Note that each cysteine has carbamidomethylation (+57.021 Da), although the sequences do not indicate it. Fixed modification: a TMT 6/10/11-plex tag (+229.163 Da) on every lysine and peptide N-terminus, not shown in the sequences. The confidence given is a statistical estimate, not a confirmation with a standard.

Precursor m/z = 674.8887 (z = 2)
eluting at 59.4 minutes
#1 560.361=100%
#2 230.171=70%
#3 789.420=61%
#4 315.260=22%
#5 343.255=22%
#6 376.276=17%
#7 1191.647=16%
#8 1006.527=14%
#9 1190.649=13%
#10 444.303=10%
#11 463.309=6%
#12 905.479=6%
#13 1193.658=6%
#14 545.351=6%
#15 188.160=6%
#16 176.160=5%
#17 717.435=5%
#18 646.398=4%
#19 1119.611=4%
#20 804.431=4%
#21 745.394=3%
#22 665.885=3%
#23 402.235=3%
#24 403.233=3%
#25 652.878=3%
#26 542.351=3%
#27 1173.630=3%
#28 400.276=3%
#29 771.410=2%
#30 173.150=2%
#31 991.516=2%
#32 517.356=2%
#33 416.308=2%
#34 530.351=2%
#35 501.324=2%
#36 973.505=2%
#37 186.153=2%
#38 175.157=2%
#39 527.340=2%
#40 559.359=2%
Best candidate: ITTEDPSK (prob. 99%)
Formula: C53[13C]8H103N11[15N]2O20; Calculated monoisotopic mass: 1347.7651 Da; Precursor mass error: -1.7 ppm; Explained intensity: 80%; Bond coverage: 6 of 7; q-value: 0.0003; Protein: Pyruvate carboxylase 2 (PYC2, P32327); Location: 363-370; Protein's organism: Saccharomyces cerevisiae; Measured neutral mass: 1347.763 Da; Stretches of unproven order: E4-D5
Peaks accounted for:
230.17 → whole tag
315.26 → a1
343.26 → b1
376.28 → y1
416.31 → a2
444.30 → b2
463.31 → y2
517.36 → a3
527.34 → b3-H2O
542.35 → y3-H2O
545.35 → b3
560.36 → y3
665.89 → parent-H2O^2
771.41 → b5-H2O
789.42 → b5
804.43 → y5
905.48 → y6
973.51 → b7
1006.53 → y7

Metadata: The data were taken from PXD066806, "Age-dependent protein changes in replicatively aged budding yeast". Organism of origin: Saccharomyces cerevisiae. The study asks which nuclear proteins change in abundance in the earliest stages of replicative aging in budding yeast. Nuclei from young daughter cells (about 0-2 generations) and moderately aged mother cells (about 6-7 generations) from mini-chemostat aging devices were compared by TMT proteomics, with 5 biological replicates per group multiplexed together. Conditions of this sample: strain: BY4743 (diploid); material: isolated nuclei. Cleaved with trypsin. Data acquired on Q Exactive.